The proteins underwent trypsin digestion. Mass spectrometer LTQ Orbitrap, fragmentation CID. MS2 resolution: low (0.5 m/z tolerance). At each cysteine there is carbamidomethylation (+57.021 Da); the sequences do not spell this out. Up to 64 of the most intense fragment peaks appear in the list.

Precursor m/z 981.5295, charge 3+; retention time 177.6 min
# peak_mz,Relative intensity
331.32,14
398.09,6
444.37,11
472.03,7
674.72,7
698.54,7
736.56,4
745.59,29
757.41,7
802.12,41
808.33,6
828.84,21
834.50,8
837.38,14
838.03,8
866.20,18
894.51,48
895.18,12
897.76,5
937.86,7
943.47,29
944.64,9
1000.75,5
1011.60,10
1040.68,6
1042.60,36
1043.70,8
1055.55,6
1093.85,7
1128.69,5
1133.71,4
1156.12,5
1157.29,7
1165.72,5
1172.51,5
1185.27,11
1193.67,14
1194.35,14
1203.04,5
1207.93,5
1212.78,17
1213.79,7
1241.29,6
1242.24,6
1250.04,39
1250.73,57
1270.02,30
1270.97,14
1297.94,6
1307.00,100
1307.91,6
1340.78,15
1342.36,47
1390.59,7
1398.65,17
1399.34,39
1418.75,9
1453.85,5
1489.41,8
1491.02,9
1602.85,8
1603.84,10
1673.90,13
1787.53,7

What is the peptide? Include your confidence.
VAGMLQSFQGNDVAAIAGGLVDAEALIALK
Confidence: very strong
Close rivals: nothing close

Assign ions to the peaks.
331.32 → y3
444.37 → y4
757.41 → y7
943.47 → y9
1042.60 → y10
1212.78 → y12
1270.02 → y13
1340.78 → y14
1453.85 → y15
1128.69 → y23²⁺
1172.51 → y24²⁺
834.50 → b8
1133.71 → b11
1418.75 → b14
745.59 → b15²⁺
1602.85 → b16
802.12 → b16²⁺
1673.90 → b17
837.38 → b17²⁺
866.20 → b18²⁺
894.51 → b19²⁺
1000.75 → b21²⁺
1093.85 → b23²⁺
1193.67 → b25²⁺
1250.04 → b26²⁺
1307.00 → b27²⁺
1342.36 → b28²⁺
1398.65 → b29²⁺
736.56 → b15-H2O²⁺
1241.29 → b26-H2O²⁺
1297.94 → b27-H2O²⁺
944.64 → y9 M+1
1043.70 → y10 M+1
1213.79 → y12 M+1
1270.97 → y13 M+1

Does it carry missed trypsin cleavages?
None present.

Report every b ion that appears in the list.
b8, b11, b14, b15, b16, b17, b18, b19, b21, b23, b25, b26, b27, b28 and b29.